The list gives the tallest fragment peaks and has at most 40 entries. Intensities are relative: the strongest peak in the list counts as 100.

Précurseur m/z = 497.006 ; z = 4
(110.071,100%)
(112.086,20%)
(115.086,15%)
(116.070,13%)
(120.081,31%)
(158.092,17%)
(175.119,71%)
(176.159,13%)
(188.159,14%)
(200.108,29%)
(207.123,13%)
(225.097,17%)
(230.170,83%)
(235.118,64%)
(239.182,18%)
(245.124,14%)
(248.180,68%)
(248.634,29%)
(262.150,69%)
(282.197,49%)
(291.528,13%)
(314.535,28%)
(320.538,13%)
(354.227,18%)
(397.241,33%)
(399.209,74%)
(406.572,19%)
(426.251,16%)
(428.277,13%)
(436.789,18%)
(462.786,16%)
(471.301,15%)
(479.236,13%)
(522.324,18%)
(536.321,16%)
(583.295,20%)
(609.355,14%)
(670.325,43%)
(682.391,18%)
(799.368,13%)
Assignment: [TMT6plex]-RK[TMT6plex]ES[Phospho]FESSPHSR
Probability: 99%
Modified residues: a TMT 6/10/11-plex tag on the N-terminus, a TMT 6/10/11-plex tag on K2 and phosphorylation on S4
Molecular formula: C76[13C]8H136N23[15N]2O28P
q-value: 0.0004
Explained peaks: 110.07 Imm-H, 112.09 Imm-R-17, 120.08 Imm-F, 158.09 y1-17, 175.12 y1, 200.11 y3(2+), 207.12 int(PH-28), 225.10 int(HS), 230.17 tag ion, 235.12 int(PH), 245.12 y2-17, 248.63 y4(2+), 262.15 y2, 291.53 b3(3+), 399.21 y3, 428.28 b3-17(2+), 436.79 b3(2+), 471.30 b4-98(2+), 479.24 y4-17, 583.30 y5, 609.36 b6-98(2+), 670.33 y6, 799.37 y7

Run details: organism=Homo sapiens. The sample: strain: KKU-213; material: biliary tract cancer cells; extract: IMAC phosphopeptide enrichment. The protease here was trypsin. Run on Q Exactive.